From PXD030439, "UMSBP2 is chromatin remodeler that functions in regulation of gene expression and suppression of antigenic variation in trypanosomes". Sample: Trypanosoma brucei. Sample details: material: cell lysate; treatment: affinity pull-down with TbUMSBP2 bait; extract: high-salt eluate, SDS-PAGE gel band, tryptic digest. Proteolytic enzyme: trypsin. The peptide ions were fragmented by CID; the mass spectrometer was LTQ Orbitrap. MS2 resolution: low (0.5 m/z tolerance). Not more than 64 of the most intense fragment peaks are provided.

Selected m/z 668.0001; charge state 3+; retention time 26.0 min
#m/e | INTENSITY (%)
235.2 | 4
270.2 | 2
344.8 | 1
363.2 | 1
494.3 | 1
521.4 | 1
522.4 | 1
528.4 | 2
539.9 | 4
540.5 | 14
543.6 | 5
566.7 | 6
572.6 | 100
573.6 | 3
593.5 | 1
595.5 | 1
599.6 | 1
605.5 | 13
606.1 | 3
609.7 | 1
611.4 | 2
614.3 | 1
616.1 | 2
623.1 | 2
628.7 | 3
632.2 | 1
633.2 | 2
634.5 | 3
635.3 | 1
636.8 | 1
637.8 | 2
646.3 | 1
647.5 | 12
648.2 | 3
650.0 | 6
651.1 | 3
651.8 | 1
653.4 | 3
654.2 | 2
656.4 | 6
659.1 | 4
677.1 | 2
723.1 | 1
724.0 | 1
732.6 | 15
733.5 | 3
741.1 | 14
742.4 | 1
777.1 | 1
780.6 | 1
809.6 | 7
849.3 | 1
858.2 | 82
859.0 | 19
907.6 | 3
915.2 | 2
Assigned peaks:
- 677.1: y(11)^2
- 741.1: y(12)^2
- 809.6: y(13)^2
- 858.2: y(14)^2
- 572.6: y(14)^3
- 907.6: y(15)^2
- 605.5: y(15)^3
- 270.2: b(3)-H2O
Putative IDs:
1. TSVPHQPFYAGEDELRR	confident
Formula: C88H132N26O28
Matched intensity: 58%
Bonds covered: 5 of 16
Source protein: Uncharacterized protein (Tb03.25B21.124, Q57XJ6)